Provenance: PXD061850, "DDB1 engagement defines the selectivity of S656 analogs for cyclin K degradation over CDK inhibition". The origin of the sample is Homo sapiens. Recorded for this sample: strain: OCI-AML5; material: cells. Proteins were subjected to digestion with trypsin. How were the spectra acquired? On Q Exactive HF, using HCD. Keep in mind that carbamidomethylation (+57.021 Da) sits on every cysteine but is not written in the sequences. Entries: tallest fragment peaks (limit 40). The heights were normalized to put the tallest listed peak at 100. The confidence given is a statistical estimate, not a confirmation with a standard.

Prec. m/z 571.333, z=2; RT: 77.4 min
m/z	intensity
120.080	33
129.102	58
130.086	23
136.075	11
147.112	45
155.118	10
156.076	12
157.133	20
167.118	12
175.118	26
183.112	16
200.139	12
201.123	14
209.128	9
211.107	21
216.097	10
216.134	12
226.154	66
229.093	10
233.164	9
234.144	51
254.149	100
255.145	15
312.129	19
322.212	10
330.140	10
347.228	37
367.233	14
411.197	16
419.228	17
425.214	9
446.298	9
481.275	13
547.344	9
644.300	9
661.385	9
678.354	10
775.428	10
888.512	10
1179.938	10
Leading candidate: (+26)-LNLNNTVLSK
Match confidence: 90%
Other candidates: n/a
PTMs: an acetaldehyde adduct on the N-terminus
Bonds covered: 8 of 9
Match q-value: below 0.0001
Species: Homo sapiens
Observed mass: 1140.651 Da
Residues the ladder does not order: L1-N2
What each peak is:
129.102 y1-18
130.086 y1-17
147.112 y1
183.112 internal-TV-18
201.123 internal-TV
216.097 internal-NT
216.134 y2-18
226.154 a2
229.093 internal-NN
234.144 y2
254.149 b2
312.129 internal-NNT-18
330.140 internal-NNT
347.228 y3
367.233 b3
446.298 y4
481.275 b4
547.344 y5
661.385 y6
678.354 b6-18
775.428 y7
888.512 y8